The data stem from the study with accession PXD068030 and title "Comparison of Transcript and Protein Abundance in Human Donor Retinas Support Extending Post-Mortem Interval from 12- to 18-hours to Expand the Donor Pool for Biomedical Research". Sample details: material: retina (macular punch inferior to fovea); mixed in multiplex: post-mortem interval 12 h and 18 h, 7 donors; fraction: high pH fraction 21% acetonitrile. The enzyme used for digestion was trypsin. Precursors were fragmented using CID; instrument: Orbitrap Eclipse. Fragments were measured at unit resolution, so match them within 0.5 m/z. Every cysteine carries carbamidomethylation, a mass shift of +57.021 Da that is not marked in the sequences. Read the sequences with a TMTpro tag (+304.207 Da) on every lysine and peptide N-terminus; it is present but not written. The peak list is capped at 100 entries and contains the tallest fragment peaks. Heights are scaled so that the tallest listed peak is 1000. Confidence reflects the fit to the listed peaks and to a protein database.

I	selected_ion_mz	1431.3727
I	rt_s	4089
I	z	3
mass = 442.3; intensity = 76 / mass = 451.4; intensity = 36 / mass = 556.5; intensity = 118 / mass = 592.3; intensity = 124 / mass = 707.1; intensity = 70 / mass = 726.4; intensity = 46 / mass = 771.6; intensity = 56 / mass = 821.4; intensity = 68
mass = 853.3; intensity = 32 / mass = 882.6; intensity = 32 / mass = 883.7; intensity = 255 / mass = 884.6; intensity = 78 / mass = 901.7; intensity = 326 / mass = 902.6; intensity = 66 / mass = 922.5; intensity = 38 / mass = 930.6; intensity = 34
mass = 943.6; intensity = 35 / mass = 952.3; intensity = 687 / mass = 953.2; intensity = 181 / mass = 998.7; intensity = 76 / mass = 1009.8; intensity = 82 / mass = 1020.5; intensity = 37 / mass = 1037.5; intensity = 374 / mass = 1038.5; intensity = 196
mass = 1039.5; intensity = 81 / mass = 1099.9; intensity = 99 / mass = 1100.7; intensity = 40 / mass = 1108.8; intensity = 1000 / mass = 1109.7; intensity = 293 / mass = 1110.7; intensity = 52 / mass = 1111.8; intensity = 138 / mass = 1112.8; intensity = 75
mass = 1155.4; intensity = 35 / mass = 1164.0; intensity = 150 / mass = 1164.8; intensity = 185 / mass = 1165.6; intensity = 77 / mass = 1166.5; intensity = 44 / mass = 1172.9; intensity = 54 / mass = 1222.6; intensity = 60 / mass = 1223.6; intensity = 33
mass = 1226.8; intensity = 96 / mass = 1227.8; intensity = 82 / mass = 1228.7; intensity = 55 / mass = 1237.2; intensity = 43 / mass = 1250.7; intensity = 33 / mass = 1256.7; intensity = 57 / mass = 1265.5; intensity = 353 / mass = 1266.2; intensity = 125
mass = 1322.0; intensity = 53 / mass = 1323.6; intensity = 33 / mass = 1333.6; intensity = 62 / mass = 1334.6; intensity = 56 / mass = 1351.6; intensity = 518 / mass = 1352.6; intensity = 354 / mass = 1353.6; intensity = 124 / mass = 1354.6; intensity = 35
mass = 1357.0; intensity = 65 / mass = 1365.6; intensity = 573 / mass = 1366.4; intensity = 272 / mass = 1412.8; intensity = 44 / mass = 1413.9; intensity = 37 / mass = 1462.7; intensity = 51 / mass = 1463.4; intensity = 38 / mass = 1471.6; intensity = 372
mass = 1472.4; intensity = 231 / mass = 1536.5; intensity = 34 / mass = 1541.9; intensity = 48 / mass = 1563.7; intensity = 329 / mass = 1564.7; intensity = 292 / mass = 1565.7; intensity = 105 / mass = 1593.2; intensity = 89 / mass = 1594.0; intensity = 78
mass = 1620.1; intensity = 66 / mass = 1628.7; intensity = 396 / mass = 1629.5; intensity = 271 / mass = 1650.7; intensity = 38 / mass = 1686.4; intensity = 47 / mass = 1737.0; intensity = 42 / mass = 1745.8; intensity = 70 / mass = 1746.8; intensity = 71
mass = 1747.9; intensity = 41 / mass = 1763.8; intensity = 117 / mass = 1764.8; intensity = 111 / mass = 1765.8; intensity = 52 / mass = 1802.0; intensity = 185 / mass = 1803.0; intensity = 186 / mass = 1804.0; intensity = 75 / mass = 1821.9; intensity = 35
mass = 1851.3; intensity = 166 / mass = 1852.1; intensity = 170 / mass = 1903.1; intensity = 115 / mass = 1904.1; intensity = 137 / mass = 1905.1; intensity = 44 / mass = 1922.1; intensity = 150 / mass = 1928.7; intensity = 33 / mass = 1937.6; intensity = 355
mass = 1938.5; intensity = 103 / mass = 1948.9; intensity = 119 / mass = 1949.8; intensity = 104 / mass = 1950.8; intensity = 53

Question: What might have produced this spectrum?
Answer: DGDTQTDAGGEPDSLGQQPTDTPYEWDLDKK
Certainty: very high, 99%

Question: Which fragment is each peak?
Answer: 442.3 y2^2+ | 451.4 y1 | 556.5 y4^2+ | 592.3 b3 | 707.1 y6^2+ | 771.6 y7^2+ | 821.4 b5 | 882.6 b15^2+ | 883.7 y2 | 884.6 y2 isotope | 901.7 y9^2+ or b16-18^2+ | 922.5 b6 | 952.3 y10^2+ | 998.7 y3 | 1009.8 y11^2+ | 1020.5 b7-17 | 1037.5 b7 | 1038.5 b7 isotope | 1108.8 y13^2+ | 1111.8 y4 | 1112.8 y4 isotope | 1165.6 b9 | 1166.5 b9 isotope | 1222.6 b10 | 1223.6 b10 isotope | 1226.8 y5 | 1227.8 y5 isotope | 1265.5 y16^2+ | 1323.6 a11 | 1333.6 b11-18 | 1351.6 b11 | 1352.6 b11 isotope | 1365.6 y18^2+ | 1412.8 y6 | 1413.9 y6 isotope | 1471.6 y20^2+ | 1541.9 y7 | 1563.7 b13 | 1564.7 b13 isotope | 1593.2 y23^2+ | 1628.7 y24^2+ | 1650.7 b14 | 1745.8 b15-18 | 1763.8 b15 | 1764.8 b15 isotope | 1802.0 y9 | 1803.0 y9 isotope | 1851.3 y28^2+ | 1903.1 y10 | 1904.1 y10 isotope | 1948.9 b17 | 1949.8 b17 isotope

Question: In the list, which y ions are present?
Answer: y1, y2, y3, y4, y5, y6, y7, y9, y10, y11, y13, y16, y18, y20, y23, y24 and y28.

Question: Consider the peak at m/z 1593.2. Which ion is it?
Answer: The identity of the m/z 1593.2 peak is y23^2+: the last 23 residues (GGEPDSLGQQPTDTPYEWDLDKK), charge 2+.